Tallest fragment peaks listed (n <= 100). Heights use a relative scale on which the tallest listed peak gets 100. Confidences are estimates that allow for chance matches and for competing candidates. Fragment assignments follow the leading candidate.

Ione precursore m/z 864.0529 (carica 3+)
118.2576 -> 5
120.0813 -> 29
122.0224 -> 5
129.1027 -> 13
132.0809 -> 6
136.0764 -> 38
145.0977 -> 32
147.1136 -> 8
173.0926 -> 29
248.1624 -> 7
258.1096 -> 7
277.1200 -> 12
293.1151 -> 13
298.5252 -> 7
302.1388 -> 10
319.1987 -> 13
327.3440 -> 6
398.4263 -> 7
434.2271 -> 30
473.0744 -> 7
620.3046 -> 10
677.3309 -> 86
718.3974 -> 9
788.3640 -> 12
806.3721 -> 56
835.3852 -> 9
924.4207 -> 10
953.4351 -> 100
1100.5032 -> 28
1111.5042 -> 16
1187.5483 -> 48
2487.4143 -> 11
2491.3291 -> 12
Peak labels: 147.11 -> y1, 248.16 -> y2, 319.20 -> y3, 434.23 -> y4, 620.30 -> y5, 677.33 -> y6, 806.37 -> y7, 953.44 -> y8, 1100.50 -> y9, 1187.55 -> y10, 173.09 -> b2, 302.14 -> b3, 1111.50 -> b10, 129.10 -> y1-H2O, 788.36 -> y7-H2O, 924.42 -> y15-NH3^2, 145.10 -> a2, 258.11 -> int. QE, 277.12 -> int. FE, 293.12 -> int. EY, 120.08 -> imm(F), 136.08 -> imm(Y)
Sequences that fit:
* TAEGYGFKQEYESFFEGWDATK (confidence 0.99)
PTMs: none; Molecular formula: C120H160N26O39; Calculated mass: 2589.1336 Da; Intensity explained: 88%; Cleavages seen: 13 of 21; From protein: Receptor-type tyrosine-protein phosphatase U (PTPRU, Q92729); Position in protein: 888-909

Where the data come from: The sample under study is from Homo sapiens. Digest: trypsin. Fragmentation was done with HCD.